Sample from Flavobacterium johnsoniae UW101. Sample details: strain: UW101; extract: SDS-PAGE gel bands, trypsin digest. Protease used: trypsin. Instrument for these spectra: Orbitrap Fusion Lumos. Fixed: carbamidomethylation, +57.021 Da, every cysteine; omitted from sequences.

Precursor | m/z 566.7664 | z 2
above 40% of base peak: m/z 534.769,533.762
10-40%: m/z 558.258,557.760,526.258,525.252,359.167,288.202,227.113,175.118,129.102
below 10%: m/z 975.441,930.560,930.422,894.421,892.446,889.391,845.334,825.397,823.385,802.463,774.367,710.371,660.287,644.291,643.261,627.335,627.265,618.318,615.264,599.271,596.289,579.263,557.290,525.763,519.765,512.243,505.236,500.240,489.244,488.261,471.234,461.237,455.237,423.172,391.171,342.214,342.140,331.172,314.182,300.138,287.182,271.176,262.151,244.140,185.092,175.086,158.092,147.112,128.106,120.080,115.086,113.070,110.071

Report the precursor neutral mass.
1131.518 Da [(m/z − 1.00728) × 2].

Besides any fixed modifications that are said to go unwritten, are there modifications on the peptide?
Yes, this peptide carries dioxidation on W6.

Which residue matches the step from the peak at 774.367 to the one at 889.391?
Taking the difference yields 115.024, in agreement with aspartate (D), residue mass 115.027.

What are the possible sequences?
SRDMHW[+31.9898]LR - 0.90

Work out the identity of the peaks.
110.071 -> imm. H | 158.092 -> y1-NH3 | 175.118 -> y1 | 227.113 -> b2-NH3 | 244.140 -> b2 | 271.176 -> y2-NH3 | 288.202 -> y2 | 331.172 -> a3 | 342.140 -> b3-NH3 | 359.167 -> b3 | 423.172 -> b6(2+) | 488.261 -> y3-H2O | 489.244 -> y3-NH3 | 557.760 -> parent-H2O(2+) | 558.258 -> parent-NH3(2+) | 599.271 -> a5 | 627.265 -> b5 | 774.367 -> y5 | 845.334 -> b6 | 889.391 -> y6

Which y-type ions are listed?
y1, y2, y5 and y6.

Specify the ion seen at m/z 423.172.
The identity of the m/z 423.172 peak is b6(2+): the first 6 residues (SRDMHW), charge 2+.

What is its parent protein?
4Fe-4S ferredoxin, iron-sulfur binding domain protein (Fjoh_1635, A5FJF2), residues 790 to 797.